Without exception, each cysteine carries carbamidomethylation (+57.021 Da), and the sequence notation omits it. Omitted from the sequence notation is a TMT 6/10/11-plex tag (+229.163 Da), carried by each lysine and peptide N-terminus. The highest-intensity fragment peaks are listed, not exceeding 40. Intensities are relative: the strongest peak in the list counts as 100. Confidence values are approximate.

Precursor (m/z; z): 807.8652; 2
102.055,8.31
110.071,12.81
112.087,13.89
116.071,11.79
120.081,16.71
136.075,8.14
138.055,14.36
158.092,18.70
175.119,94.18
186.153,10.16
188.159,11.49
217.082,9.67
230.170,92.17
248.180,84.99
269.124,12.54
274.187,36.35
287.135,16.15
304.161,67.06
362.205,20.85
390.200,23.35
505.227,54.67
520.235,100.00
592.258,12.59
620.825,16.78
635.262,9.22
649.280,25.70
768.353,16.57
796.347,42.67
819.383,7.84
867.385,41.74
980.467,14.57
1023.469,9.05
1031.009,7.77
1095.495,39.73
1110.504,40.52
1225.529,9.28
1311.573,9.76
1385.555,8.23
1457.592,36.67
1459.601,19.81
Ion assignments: [(102.055, "E immonium"), (112.087, "R-NH3 immonium"), (120.081, "F immonium"), (158.092, "y1-NH3"), (175.119, "y1"), (217.082, "int. SE"), (230.170, "whole tag"), (287.135, "y2-NH3"), (304.161, "y2"), (362.205, "a1"), (390.200, "b1"), (505.227, "b2"), (520.235, "y4"), (592.258, "b3"), (635.262, "y5"), (649.280, "b4"), (768.353, "a5"), (796.347, "b5"), (819.383, "y7"), (867.385, "b6"), (980.467, "b7"), (1023.469, "y9"), (1095.495, "b8"), (1110.504, "y10"), (1225.529, "y11"), (1311.573, "b10")]
Possible identities:
1. CDSGFALDSEER	firm
Matched intensity: 74%
Residues whose order the peaks leave open: S9-E10

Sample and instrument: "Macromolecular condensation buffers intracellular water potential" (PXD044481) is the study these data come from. Sample: Mus musculus. Experimental condition: material: primary lung fibroblasts; tmt channels: control, hypoosmotic, hyperosmotic, low temperature, high temperature (duplicates) mixed in one run. The proteins were cleaved with trypsin. MS instrument: Q Exactive | fragmentation: HCD.